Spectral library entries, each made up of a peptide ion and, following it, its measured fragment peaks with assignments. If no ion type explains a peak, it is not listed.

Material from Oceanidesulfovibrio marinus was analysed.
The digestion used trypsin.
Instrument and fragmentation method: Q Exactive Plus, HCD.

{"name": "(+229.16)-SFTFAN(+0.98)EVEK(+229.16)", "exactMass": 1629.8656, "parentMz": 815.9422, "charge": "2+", "peakList": [[120.081, 12, "F immonium"], [230.170, 100, "whole tag"], [289.207, 6, "a1"], [317.201, 29, "b1"], [376.275, 54, "y1"], [436.274, 7, "a2"], [464.269, 19, "b2"], [505.317, 17, "y2"], [565.318, 21, "b3"], [604.387, 20, "y3"], [712.386, 20, "b4"], [733.428, 58, "y4"], [783.422, 22, "b5"], [806.938, 19, "parent-18^2"], [848.455, 28, "y5"], [898.450, 47, "b6"], [919.494, 14, "y6"], [1027.492, 10, "b7"], [1066.561, 12, "y7"], [1167.612, 10, "y8"], [1255.607, 9, "b9"]]}
Match confidence: firm, 99%

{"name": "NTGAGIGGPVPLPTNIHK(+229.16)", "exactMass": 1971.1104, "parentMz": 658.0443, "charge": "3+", "peakList": [[110.071, 7, "H immonium"], [155.081, 7, "int. GP"], [169.133, 30, "int. PV-28"], [183.149, 15, "int. PL-28"], [188.103, 15, "a2"], [197.128, 9, "int. PV"], [198.087, 8, "b2-18"], [211.144, 10, "int. PL"], [212.103, 31, "int. GGP"], [216.098, 56, "b2"], [230.170, 21, "whole tag"], [255.109, 9, "b3-18"], [257.171, 6, "y2^2"], [273.119, 24, "b3"], [311.171, 20, "int. GGPV"], [313.150, 6, "int. PTN"], [344.155, 9, "b4"], [376.275, 31, "y1"], [383.167, 11, "b5-18"], [384.150, 16, "b5-17"], [401.177, 17, "b5"], [460.778, 8, "y6-18^2"], [469.784, 92, "y6^2"], [496.251, 13, "b6-18"], [497.234, 9, "b6-17"], [513.334, 45, "y2"], [526.325, 7, "y7^2"], [565.847, 7, "y8-18^2"], [574.852, 100, "y8^2"], [672.914, 10, "y10^2"], [701.425, 11, "y11^2"], [729.935, 18, "y12^2"], [814.987, 6, "y14^2"], [938.561, 59, "y6"], [1148.698, 54, "y8"]]}
Match confidence: firm, 99%

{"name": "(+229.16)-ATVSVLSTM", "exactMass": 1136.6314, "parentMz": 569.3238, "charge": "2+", "peakList": [[104.053, 20, "M immonium"], [150.058, 46, "y1"], [230.170, 68, "whole tag"], [233.095, 12, "y2-18"], [251.105, 42, "y2"], [320.127, 10, "y3-18"], [402.254, 8, "b2"], [473.328, 5, "a3"], [501.322, 20, "b3"], [588.354, 74, "b4"], [669.412, 29, "b5-18"], [687.422, 100, "b5"], [800.507, 40, "b6"], [869.528, 20, "b7-18"], [887.539, 13, "b7"]]}
Match confidence: firm, 99%

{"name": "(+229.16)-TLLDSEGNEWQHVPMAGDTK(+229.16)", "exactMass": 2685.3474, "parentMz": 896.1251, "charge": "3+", "peakList": [[101.071, 2, "Q immonium"], [110.071, 49, "H immonium"], [159.091, 21, "W immonium"], [209.139, 7, "int. HV-28"], [230.170, 7, "whole tag"], [237.133, 8, "int. HV"], [238.128, 1, "int. QH-28"], [266.124, 2, "int. QH"], [301.114, 1, "int. EGN"], [315.144, 4, "int. WQ"], [331.217, 2, "b1"], [365.193, 2, "int. QHV"], [376.275, 5, "y1"], [444.301, 3, "b2"], [452.203, 2, "int. WQH"], [474.754, 5, "y7^2"], [477.323, 23, "y2"], [524.287, 1, "y8^2"], [557.385, 4, "b3"], [592.349, 2, "y3"], [592.817, 2, "y9^2"], [649.371, 7, "y4"], [672.412, 10, "b4"], [720.409, 6, "y5"], [759.445, 2, "b5"], [811.392, 2, "b12-18^2"], [811.890, 5, "b12-17^2"], [820.398, 41, "b12^2"], [851.450, 3, "y6"], [861.423, 2, "b13-17^2"], [869.933, 21, "b13^2"], [888.487, 4, "b6"], [890.447, 2, "parent-17^3"], [930.489, 2, "y7-18"], [945.508, 2, "b7"], [948.501, 100, "y7"], [1047.569, 8, "y8"], [1059.552, 4, "b8"], [1184.630, 3, "y9"], [1188.593, 16, "b9"], [1374.671, 5, "b10"], [1502.730, 15, "b11"]]}
Match confidence: firm, 99%